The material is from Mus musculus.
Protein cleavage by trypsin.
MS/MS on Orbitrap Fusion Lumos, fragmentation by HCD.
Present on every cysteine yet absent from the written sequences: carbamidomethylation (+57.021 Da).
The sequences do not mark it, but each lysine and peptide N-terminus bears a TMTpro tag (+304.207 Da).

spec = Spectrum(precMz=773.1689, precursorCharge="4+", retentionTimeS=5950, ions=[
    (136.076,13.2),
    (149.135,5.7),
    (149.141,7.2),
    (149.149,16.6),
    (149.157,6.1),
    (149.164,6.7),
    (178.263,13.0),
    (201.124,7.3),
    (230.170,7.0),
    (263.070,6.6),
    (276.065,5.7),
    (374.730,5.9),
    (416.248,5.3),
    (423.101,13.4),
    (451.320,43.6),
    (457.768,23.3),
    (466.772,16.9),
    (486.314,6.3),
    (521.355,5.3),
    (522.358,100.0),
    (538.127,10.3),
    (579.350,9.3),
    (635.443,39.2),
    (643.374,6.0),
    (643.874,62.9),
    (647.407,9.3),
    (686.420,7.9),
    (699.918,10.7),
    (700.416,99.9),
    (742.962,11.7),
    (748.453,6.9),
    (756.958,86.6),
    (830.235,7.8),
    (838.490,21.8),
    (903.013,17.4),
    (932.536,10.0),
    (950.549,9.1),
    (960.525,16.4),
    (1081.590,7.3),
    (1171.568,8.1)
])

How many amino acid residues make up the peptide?
A total of 17 residues.

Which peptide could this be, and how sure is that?
AKYWELIYEDCM(ox)DLIAK 99%

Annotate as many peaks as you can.
ion	m/z
imm Y	136.076
internal-M(ox)D	263.070
internal-DC	276.065
internal-DCM(ox)	423.101
y1	451.320
b3^2+	486.314
y2	522.358
internal-DCM(ox)D	538.127
b4^2+	579.350
y3	635.443
b5^2+	643.874
b6^2+	700.416
b7^2+	756.958
b8^2+	838.490
b9^2+	903.013
b10^2+	960.525
b13^2+	1171.568

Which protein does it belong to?
Citrate synthase, mitochondrial (Cs, Q9CZU6), residues 192 to 208.

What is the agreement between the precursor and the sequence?
Calculated m/z 773.1682 implies an error of +1.0 ppm.